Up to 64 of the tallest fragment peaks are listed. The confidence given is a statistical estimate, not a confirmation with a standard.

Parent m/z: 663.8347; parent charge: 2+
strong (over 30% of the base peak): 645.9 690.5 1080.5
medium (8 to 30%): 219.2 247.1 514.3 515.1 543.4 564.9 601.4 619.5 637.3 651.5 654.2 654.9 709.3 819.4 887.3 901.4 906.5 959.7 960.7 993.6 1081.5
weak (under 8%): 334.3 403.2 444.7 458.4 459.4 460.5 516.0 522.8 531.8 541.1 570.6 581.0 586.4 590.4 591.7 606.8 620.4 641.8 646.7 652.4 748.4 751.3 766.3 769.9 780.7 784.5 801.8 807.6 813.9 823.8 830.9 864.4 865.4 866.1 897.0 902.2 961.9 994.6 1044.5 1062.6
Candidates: {"FVSSSEFPLGEK": 0.99}
Mods: none; Theoretical neutral mass: 1325.6503 Da; Cleavages seen: 7 of 11; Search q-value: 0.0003; Neutral mass: 1325.655 Da
Assigned peaks: {"y10": 1080.5, "y6": 690.5, "y5": 543.4, "y7": 819.4, "y8": 906.5, "y9": 993.6, "b2": 247.1, "parent-H2O++": 654.9, "a2": 219.2, "y10 13C": 1081.5, "b6": 637.3, "b6-H2O": 619.5, "b7-H2O": 766.3, "b7": 784.5, "b4-H2O": 403.2, "y10-H2O": 1062.6, "b3": 334.3, "b6-H2O 13C": 620.4, "y11++": 590.4}

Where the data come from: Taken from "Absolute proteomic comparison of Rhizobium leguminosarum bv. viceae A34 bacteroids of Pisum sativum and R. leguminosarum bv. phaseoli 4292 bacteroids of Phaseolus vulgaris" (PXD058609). Conditions of this sample: material: root nodule bacteroids. The protease used was trypsin. The measurements used LTQ Orbitrap as the mass spectrometer and CID for fragmentation. The fragment scans are low resolution (about ±0.5 m/z).